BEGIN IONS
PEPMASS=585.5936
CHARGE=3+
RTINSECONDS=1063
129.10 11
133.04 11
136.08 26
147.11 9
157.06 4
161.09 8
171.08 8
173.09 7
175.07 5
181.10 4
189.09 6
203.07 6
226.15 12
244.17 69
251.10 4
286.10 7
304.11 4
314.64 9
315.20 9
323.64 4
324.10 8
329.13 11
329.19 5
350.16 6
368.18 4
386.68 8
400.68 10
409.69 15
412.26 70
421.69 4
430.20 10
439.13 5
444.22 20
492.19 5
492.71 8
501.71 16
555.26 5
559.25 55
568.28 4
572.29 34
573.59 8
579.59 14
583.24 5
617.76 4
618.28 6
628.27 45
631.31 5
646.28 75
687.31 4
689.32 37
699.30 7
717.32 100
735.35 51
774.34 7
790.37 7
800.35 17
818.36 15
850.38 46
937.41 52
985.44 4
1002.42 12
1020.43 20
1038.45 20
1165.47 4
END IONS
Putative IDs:
#1 RTADDSATSDYC[Carbamidomethyl]PAPK (99%)
Mods: carbamidomethylation on C12 | Monoisotopic mass: 1753.7577 Da | Order not shown by the fragments: R1-A3
Labelled peaks: [(129.10, "y1-H2O"), (133.04, "immonium C(cam)"), (136.08, "immonium Y"), (147.11, "y1"), (161.09, "int(TS-CO)"), (171.08, "int(TS-H2O)"), (173.09, "int(TA)"), (175.07, "int(DS-CO)"), (189.09, "int(TS)"), (203.07, "int(DS)"), (226.15, "y2-H2O"), (244.17, "y2"), (286.10, "int(TSD-H2O)"), (304.11, "int(TSD)"), (314.64, "b6-H2O++"), (315.20, "y3"), (323.64, "b6++"), (324.10, "int(YC[Carbamidomethyl])"), (329.13, "int(C[Carbamidomethyl]PA)"), (329.19, "b3"), (350.16, "b7-H2O++"), (368.18, "y6++"), (400.68, "b8-H2O++"), (409.69, "b8++"), (412.26, "y4"), (439.13, "int(DYC[Carbamidomethyl])"), (444.22, "b4"), (492.19, "int(YC[Carbamidomethyl]PA)"), (501.71, "b10-H2O++"), (555.26, "y5-NH3"), (559.25, "b5"), (572.29, "y5"), (579.59, "prec-H2O+++"), (583.24, "b11-H2O++"), (628.27, "b6-H2O"), (646.28, "b6"), (689.32, "a7"), (699.30, "b7-H2O"), (717.32, "b7"), (735.35, "y6"), (790.37, "a8"), (800.35, "b8-H2O"), (818.36, "b8"), (850.38, "y7"), (937.41, "y8"), (1002.42, "b10-H2O"), (1020.43, "b10"), (1038.45, "y9"), (1165.47, "b11-H2O")]

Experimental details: Sample conditions: run type: standard. Fragmentation | HCD. No biological sample was used; the peptides were synthesised.